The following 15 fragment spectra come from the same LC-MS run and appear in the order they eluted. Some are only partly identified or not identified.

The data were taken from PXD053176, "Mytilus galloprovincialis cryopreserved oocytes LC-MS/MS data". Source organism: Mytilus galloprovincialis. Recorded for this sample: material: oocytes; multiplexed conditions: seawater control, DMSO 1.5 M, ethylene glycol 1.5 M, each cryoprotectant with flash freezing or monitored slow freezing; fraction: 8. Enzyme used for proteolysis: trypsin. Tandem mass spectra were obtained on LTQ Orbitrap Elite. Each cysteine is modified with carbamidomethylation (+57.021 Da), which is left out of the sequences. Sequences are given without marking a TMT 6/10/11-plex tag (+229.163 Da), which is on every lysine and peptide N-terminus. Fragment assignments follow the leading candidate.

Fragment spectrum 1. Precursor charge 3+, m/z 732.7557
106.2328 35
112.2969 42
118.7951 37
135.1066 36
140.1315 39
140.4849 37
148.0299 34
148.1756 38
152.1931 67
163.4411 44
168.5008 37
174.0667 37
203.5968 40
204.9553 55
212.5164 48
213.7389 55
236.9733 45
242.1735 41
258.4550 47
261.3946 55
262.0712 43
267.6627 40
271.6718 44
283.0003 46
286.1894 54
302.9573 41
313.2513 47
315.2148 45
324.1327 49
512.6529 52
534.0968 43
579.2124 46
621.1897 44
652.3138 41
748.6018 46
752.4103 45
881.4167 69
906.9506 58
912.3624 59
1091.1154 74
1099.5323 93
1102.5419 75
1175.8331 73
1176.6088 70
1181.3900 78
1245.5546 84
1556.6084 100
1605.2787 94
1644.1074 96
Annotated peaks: none
Top candidate: no peptide assigned

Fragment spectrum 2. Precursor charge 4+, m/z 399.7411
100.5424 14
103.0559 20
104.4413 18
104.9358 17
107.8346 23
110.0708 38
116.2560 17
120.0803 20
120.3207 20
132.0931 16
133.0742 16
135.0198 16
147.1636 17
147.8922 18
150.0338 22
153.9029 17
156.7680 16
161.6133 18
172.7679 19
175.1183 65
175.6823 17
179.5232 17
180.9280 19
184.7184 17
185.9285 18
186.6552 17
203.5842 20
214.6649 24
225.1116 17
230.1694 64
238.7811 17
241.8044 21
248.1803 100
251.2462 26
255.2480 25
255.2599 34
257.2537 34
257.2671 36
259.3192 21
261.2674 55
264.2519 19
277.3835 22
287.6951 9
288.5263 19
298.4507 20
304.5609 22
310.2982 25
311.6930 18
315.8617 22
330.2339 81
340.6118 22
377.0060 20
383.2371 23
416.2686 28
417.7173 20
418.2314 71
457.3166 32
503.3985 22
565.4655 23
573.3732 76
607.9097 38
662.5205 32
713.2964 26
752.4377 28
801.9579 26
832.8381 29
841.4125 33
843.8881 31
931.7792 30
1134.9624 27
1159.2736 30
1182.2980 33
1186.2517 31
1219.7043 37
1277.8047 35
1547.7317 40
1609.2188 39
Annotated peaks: none
Top candidate: no confident match

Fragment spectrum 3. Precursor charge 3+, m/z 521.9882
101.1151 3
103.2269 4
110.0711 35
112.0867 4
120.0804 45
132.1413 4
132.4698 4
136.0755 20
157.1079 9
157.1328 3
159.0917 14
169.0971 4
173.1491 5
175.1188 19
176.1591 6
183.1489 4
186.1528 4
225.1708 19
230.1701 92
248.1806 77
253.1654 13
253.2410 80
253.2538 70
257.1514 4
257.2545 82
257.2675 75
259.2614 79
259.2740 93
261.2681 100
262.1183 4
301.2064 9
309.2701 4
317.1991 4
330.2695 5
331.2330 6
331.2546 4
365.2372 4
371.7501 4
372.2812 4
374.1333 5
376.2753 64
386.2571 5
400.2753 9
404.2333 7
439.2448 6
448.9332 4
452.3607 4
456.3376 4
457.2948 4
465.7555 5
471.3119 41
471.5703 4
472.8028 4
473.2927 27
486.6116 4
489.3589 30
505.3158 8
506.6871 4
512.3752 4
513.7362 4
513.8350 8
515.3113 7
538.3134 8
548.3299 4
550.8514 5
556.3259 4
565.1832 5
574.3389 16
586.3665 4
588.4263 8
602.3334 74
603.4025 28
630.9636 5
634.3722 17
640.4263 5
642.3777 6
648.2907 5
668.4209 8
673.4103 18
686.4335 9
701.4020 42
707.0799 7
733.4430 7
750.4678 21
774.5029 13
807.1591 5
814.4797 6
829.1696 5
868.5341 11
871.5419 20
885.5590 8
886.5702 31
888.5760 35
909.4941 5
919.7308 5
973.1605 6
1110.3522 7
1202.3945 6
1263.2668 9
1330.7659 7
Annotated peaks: 376.2753 [y1 +K] | 489.3589 [y2 +L] | 603.4025 [y3 +N] | 750.4678 [y4 +F] | 602.3334 [b4] | 701.4020 [b5 +V] | 814.4797 [b6 +I] | 733.4430 [y4-NH3] | 574.3389 [a4] | 673.4103 [a5] | 120.0804 [immonium F] | 230.1701 [whole tag]
Top candidate: ESGVVIFNLK, high, 85%

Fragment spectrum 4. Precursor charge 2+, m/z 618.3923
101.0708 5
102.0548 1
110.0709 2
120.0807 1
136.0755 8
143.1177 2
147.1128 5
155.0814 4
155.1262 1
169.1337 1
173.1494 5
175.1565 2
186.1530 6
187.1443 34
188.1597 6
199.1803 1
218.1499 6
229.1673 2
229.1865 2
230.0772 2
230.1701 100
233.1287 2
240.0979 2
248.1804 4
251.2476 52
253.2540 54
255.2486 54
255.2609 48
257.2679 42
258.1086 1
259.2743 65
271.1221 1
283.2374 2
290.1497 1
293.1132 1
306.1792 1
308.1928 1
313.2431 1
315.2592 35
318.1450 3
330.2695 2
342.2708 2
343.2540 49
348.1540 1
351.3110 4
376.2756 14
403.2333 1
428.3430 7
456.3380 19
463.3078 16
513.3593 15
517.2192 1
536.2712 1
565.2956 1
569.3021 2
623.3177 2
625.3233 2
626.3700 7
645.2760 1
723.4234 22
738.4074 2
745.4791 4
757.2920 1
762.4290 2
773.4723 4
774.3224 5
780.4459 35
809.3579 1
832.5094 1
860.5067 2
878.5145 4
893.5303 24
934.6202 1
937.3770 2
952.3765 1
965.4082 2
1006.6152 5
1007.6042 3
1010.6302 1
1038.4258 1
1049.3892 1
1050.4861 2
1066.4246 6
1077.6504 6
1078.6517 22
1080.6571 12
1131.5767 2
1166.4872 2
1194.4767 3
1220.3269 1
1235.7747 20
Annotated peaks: 376.2756 [y1 +K] | 463.3078 [y2 +S] | 626.3700 [y3 +Y] | 723.4234 [y4 +P] | 780.4459 [y5 +G] | 893.5303 [y6 +L] | 343.2540 [b1 +L] | 456.3380 [b2 +L] | 513.3593 [b3 +G] | 773.4723 [b5 +PY] | 860.5067 [b6 +S] | 762.4290 [y5-H2O] | 315.2592 [a1] | 428.3430 [a2] | 745.4791 [a5] | 832.5094 [a6] | 1235.7747 [prec] | 318.1450 [int GPY] | 348.1540 [int PYS] | 136.0755 [immonium Y] | 230.1701 [whole tag]
Top candidate: LLGPYSK, high, 90%

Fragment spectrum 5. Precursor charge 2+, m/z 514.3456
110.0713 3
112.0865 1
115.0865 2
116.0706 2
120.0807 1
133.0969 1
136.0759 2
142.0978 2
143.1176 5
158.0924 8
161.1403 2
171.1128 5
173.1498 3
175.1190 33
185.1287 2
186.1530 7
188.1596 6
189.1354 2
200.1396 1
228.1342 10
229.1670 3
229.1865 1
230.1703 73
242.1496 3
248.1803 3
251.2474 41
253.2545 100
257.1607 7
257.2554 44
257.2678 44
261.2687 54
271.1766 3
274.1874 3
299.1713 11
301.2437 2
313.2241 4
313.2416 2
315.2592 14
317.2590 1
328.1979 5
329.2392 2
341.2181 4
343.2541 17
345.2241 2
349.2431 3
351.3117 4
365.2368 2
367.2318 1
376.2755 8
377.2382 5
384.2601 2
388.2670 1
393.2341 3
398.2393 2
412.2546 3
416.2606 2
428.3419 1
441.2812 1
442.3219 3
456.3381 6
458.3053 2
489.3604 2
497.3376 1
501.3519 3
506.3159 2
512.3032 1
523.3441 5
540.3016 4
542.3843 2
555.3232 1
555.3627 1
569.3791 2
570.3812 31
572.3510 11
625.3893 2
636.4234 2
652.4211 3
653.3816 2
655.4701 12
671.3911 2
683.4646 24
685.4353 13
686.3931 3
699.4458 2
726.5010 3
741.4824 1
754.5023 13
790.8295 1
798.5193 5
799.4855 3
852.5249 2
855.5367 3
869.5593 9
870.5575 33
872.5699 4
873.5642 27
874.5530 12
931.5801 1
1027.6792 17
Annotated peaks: 175.1190 [y1 +R] | 274.1874 [y2 +V] | 345.2241 [y3 +A] | 458.3053 [y4 +L] | 572.3510 [y6 +GG] | 685.4353 [y7 +I] | 343.2541 [b1 +L] | 456.3381 [b2 +I] | 570.3812 [b4 +GG] | 683.4646 [b5 +L] | 754.5023 [b6 +A] | 158.0924 [y1-NH3] | 257.1607 [y2-NH3] | 328.1979 [y3-NH3] | 441.2812 [y4-NH3] | 555.3232 [y6-NH3] | 315.2592 [a1] | 428.3419 [a2] | 542.3843 [a4] | 655.4701 [a5] | 1027.6792 [prec] | 228.1342 [int IGG] | 242.1496 [int GLA] | 299.1713 [int GGLA] | 341.2181 [int IGGL] | 112.0865 [immonium R-NH3] | 230.1703 [whole tag]
Top candidate: LIGGLAVR, high, 85%

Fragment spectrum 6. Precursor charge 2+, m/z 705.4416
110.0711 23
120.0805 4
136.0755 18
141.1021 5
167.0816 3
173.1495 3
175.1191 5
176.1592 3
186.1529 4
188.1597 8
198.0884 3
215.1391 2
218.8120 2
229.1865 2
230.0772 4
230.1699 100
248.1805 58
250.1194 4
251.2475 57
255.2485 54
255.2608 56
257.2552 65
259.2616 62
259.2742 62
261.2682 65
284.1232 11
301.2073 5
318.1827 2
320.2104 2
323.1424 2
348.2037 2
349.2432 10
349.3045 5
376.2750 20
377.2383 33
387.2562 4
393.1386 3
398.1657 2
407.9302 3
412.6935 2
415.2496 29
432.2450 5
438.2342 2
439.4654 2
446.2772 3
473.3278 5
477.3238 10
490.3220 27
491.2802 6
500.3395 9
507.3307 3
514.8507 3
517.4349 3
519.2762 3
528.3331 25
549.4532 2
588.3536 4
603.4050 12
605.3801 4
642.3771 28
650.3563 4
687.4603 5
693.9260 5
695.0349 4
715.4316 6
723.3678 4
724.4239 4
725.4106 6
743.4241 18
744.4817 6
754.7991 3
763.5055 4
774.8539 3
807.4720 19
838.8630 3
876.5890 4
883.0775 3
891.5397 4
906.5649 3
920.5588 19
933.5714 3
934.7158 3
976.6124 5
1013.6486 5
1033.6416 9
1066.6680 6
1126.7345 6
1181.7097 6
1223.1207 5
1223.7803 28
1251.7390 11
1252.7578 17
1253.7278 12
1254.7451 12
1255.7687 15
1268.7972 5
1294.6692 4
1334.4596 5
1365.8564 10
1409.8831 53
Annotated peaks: 376.2750 [y1 +K] | 477.3238 [y2 +T] | 605.3801 [y3 +Q] | 807.4720 [y5 +TT] | 920.5588 [y6 +L] | 1033.6416 [y7 +I] | 377.2383 [b1 +F] | 490.3220 [b2 +I] | 603.4050 [b3 +L] | 588.3536 [y3-NH3] | 349.2432 [a1] | 120.0805 [immonium F] | 230.1699 [whole tag]
Top candidate: FILTTQTK, moderate, 80%

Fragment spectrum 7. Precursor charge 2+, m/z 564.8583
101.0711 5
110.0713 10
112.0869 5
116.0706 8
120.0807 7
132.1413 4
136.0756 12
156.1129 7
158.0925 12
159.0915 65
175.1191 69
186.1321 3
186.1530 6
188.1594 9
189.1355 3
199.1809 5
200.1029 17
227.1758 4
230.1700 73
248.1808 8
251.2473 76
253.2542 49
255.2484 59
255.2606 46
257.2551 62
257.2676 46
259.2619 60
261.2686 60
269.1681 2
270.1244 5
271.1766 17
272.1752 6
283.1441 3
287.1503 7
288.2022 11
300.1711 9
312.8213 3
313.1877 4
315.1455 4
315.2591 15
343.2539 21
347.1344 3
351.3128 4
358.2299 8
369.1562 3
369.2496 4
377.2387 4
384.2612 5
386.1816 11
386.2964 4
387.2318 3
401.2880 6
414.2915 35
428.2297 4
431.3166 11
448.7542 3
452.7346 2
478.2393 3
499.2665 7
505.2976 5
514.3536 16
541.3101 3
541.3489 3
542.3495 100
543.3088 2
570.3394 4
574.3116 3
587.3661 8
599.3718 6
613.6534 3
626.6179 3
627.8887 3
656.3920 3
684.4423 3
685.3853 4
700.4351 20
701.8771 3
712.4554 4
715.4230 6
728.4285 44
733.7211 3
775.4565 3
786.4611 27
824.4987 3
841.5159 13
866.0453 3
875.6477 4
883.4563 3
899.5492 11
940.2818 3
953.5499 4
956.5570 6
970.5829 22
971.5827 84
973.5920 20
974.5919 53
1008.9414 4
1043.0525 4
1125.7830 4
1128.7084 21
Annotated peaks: 175.1191 [y1 +R] | 288.2022 [y2 +L] | 401.2880 [y3 +L] | 587.3661 [y4 +W] | 715.4230 [y5 +Q] | 786.4611 [y6 +A] | 343.2539 [b1 +L] | 414.2915 [b2 +A] | 542.3495 [b3 +Q] | 728.4285 [b4 +W] | 841.5159 [b5 +L] | 158.0925 [y1-NH3] | 271.1766 [y2-NH3] | 384.2612 [y3-NH3] | 570.3394 [y4-NH3] | 315.2591 [a1] | 386.2964 [a2] | 514.3536 [a3] | 700.4351 [a4] | 1128.7084 [prec] | 386.1816 [int AQW] | 428.2297 [int QWL] | 499.2665 [int AQWL] | 541.3101 [int QWLL] | 101.0711 [immonium Q] | 112.0869 [immonium R-NH3] | 159.0915 [immonium W] | 230.1700 [whole tag]
Top candidate: LAQWLLR, high, 90%

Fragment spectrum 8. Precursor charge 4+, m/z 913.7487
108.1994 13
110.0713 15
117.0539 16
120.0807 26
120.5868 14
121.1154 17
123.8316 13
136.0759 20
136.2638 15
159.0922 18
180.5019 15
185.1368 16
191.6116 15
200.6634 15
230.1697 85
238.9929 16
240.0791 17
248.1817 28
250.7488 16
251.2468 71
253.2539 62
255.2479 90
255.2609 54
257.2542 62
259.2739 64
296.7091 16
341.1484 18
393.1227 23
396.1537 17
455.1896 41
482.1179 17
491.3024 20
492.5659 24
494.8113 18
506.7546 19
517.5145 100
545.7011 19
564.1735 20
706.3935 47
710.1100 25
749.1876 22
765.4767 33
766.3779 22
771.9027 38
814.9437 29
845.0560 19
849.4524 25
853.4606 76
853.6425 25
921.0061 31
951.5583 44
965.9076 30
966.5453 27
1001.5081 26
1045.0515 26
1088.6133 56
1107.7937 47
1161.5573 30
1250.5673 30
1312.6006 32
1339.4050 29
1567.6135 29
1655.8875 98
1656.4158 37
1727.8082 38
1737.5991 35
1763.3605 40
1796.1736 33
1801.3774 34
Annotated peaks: 491.3024 [y2 +KD] | 706.3935 [y4 +QS] | 853.4606 [y5 +F] | 966.5453 [y6 +I] | 765.4767 [b5] | 951.5583 [b6 +W] | 1088.6133 [b7 +H] | 771.9027 [b11++] | 1655.8875 [b12 +I] | 455.1896 [int PNEN] | 110.0713 [immonium H] | 120.0807 [immonium F] | 136.0759 [immonium Y] | 159.0922 [immonium W] | 230.1697 [whole tag]
Top candidate: ILHTAWHPNENILAVAATNNLYIFQSKD, high, 90%

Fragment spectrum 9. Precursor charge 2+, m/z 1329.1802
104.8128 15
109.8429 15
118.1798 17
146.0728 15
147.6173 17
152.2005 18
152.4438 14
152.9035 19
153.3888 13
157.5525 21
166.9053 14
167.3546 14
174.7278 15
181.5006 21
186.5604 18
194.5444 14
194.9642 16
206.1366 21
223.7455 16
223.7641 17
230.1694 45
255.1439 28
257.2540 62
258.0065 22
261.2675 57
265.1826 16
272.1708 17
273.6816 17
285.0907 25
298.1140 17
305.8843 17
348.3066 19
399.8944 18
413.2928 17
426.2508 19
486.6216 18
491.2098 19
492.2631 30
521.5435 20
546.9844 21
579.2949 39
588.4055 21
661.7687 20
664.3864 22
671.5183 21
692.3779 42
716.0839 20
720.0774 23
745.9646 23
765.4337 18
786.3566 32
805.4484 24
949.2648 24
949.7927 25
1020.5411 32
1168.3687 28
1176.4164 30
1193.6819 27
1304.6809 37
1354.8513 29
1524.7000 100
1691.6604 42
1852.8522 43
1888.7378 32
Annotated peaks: 272.1708 [y2 +PR] | 1524.7000 [y15] | 492.2631 [b2 +FD] | 579.2949 [b3 +S] | 692.3779 [b4 +I] | 1020.5411 [b7 +LTN] | 1304.6809 [b10 +IGN] | 255.1439 [y2-NH3] | 426.2508 [y4-H2O] | 664.3864 [a4] | 230.1694 [whole tag]
Top candidate: FDSILTNIGNGYNANSGVFTAPR, high, 90%

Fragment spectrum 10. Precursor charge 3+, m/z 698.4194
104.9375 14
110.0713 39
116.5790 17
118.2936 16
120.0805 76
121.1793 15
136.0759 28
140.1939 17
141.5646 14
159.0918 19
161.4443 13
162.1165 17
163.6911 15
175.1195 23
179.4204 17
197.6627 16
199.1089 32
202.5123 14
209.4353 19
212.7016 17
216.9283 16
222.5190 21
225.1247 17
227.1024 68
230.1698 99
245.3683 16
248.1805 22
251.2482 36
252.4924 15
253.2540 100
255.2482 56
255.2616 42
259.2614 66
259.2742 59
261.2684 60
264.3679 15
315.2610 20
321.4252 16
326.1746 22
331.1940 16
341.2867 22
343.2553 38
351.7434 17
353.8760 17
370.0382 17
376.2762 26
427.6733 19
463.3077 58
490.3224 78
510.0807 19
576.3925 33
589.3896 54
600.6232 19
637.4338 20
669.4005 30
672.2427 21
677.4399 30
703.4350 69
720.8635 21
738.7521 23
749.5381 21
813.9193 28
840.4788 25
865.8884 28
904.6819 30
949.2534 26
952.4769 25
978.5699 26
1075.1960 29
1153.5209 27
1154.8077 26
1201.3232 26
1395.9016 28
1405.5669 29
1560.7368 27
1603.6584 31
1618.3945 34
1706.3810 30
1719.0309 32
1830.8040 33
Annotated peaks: 376.2762 [y1 +K] | 463.3077 [y2 +S] | 576.3925 [y3 +L] | 677.4399 [y4 +T] | 343.2553 [b1 +L] | 490.3224 [b2 +F] | 589.3896 [b3 +V] | 703.4350 [b4 +N] | 978.5699 [b6 +FQ] | 315.2610 [a1] | 120.0805 [immonium F] | 230.1698 [whole tag]
Top candidate: LFVNFQPEVITLSK, high, 95%

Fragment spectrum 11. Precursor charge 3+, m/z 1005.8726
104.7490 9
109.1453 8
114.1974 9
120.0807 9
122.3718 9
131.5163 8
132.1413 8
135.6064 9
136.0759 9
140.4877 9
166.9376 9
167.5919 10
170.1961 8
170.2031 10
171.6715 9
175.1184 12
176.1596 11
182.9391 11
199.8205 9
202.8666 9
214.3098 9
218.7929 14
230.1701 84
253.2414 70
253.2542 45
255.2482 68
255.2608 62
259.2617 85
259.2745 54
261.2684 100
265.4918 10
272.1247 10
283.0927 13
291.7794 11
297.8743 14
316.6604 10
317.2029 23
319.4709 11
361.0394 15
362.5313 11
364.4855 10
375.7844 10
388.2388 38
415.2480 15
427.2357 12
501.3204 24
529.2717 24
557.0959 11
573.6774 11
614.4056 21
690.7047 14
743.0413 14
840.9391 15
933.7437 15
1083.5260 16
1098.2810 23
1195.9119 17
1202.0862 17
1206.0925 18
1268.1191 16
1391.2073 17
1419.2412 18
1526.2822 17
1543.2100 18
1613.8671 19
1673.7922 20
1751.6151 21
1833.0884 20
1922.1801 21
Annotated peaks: 175.1184 [y1 +R] | 529.2717 [y4 +PQE] | 1673.7922 [y13] | 317.2029 [b1 +S] | 388.2388 [b2 +A] | 501.3204 [b3 +L] | 614.4056 [b4 +L] | 120.0807 [immonium F] | 136.0759 [immonium Y] | 230.1701 [whole tag]
Top candidate: SALLGEANKGFYYLMQELPQER, moderate, 70%

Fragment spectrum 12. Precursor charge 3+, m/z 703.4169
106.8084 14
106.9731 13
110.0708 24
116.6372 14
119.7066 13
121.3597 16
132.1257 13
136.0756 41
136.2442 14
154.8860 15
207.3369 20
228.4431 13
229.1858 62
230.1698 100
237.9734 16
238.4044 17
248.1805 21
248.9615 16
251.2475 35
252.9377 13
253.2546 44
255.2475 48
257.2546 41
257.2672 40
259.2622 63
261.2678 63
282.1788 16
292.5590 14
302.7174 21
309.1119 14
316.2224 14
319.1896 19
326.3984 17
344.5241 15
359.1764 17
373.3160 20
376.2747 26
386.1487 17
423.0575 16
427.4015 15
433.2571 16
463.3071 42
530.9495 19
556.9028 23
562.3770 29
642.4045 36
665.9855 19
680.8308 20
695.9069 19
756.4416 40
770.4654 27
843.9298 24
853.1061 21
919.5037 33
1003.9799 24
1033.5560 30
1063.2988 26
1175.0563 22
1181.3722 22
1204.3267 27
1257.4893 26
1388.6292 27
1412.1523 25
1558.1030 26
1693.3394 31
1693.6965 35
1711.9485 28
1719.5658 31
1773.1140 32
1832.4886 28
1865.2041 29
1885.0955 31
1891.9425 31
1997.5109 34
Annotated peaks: 376.2747 [y1 +K] | 463.3071 [y2 +S] | 562.3770 [y3 +V] | 642.4045 [b4] | 756.4416 [b5 +N] | 919.5037 [b6 +Y] | 1033.5560 [b7 +N] | 136.0756 [immonium Y] | 230.1698 [whole tag]
Top candidate: GLLENYNTIVSLVSK, high, 85%

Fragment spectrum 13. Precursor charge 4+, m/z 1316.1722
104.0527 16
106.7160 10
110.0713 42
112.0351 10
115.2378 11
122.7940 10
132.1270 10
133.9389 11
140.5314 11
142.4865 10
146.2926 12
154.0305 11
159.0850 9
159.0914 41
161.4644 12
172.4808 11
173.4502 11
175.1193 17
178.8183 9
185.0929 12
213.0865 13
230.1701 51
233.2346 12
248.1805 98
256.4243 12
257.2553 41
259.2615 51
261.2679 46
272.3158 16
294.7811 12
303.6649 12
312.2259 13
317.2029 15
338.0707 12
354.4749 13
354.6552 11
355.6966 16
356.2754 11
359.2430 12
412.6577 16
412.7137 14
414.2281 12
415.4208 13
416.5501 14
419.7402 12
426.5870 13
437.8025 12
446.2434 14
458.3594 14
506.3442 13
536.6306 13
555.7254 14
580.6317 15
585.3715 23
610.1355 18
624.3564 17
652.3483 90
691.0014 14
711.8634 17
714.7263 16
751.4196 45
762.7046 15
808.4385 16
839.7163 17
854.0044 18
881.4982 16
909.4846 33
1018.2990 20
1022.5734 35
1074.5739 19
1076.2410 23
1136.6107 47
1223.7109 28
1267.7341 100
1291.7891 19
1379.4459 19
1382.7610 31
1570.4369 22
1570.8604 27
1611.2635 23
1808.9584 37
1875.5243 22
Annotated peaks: none
Top candidate: unidentified

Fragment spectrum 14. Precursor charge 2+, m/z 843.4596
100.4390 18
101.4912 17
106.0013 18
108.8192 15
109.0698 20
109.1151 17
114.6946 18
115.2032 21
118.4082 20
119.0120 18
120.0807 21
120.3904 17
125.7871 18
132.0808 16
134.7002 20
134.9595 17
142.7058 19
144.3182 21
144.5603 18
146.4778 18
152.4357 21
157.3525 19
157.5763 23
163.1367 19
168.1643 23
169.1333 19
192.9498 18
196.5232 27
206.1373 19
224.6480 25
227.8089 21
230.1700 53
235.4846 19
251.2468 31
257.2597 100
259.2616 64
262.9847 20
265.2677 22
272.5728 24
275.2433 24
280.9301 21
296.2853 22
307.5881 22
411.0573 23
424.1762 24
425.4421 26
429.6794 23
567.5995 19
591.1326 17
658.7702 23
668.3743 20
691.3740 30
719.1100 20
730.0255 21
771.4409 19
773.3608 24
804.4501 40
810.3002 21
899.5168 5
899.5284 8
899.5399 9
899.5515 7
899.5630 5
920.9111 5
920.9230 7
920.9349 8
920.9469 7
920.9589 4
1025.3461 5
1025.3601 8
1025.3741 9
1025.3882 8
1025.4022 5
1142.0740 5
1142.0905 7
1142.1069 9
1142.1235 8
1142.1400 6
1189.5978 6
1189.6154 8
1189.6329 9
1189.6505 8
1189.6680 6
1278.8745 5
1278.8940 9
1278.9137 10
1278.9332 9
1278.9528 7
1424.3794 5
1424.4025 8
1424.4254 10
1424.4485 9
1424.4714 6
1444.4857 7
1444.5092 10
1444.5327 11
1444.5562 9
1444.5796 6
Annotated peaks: none
Top candidate: unassigned

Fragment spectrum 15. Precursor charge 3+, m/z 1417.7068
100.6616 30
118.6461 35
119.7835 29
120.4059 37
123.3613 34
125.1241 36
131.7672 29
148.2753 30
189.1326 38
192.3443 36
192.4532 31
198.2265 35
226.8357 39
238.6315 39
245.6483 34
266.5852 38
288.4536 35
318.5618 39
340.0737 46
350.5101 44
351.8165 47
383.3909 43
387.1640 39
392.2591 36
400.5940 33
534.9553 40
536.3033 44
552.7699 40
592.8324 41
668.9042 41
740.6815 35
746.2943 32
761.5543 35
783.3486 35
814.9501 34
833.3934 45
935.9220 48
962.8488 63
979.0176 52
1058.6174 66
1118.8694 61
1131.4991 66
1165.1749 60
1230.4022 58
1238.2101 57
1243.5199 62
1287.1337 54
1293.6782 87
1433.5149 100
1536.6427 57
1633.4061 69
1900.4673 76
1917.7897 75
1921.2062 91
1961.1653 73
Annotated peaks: none
Top candidate: no reliable match